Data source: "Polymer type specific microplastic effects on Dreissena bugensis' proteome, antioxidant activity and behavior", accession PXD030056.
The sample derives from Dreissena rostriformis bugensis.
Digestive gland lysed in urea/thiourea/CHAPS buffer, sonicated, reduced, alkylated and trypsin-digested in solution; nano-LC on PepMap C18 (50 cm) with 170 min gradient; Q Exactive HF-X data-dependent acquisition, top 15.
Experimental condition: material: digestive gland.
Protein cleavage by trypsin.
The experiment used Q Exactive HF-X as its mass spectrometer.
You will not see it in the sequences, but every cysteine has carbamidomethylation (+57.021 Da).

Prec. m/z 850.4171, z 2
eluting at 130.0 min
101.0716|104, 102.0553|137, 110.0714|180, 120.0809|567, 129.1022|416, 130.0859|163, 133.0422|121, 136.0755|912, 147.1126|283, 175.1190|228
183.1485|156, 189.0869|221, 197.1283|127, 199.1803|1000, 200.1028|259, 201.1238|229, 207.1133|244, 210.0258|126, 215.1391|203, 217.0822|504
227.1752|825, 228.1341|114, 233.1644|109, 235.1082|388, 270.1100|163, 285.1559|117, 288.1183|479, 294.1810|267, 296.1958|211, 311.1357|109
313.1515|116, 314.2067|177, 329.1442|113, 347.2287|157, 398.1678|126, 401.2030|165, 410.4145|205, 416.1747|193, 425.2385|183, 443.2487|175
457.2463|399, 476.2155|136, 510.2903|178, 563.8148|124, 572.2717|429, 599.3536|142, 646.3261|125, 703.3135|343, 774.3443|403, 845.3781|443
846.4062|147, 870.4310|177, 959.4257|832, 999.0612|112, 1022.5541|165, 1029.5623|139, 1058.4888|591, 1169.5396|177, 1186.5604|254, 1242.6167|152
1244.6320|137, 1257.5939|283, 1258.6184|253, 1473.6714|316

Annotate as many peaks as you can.
147.1126 y1, 294.1810 y2, 457.2463 y3, 572.2717 y4, 703.3135 y5, 774.3443 y6, 845.3781 y7, 959.4257 y8, 1058.4888 y9, 1186.5604 y10, 1257.5939 y11, 1473.6714 y13, 227.1752 b2, 314.2067 b3, 443.2487 b4, 129.1022 y1-H2O, 130.0859 y1-NH3, 1169.5396 y10-NH3, 296.1958 b3-H2O, 425.2385 b4-H2O, 199.1803 a2, 189.0869 internal SE-CO, 200.1028 internal AQ, 201.1238 internal LS, 217.0822 internal SE, 228.1341 internal QV, 270.1100 internal SEA-H2O, 285.1559 internal VNA, 288.1183 internal SEA, 311.1357 internal EAQ-H2O, 329.1442 internal EAQ, 401.2030 internal LSEA, 416.1747 internal SEAQ, 101.0716 imm(Q), 102.0553 imm(E), 120.0809 imm(F), 136.0755 imm(Y)

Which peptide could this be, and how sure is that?
- LLSEAQVNAAMDYFK, very high, 99%

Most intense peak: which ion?
The ion a2 accounts for m/z 199.1803: the first 2 residues (LL), charge 1+, minus CO.

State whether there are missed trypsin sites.
It has none.

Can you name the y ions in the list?
y1, y2, y3, y4, y5, y6, y7, y8, y9, y10, y11 and y13.

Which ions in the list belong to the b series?
b2, b3 and b4.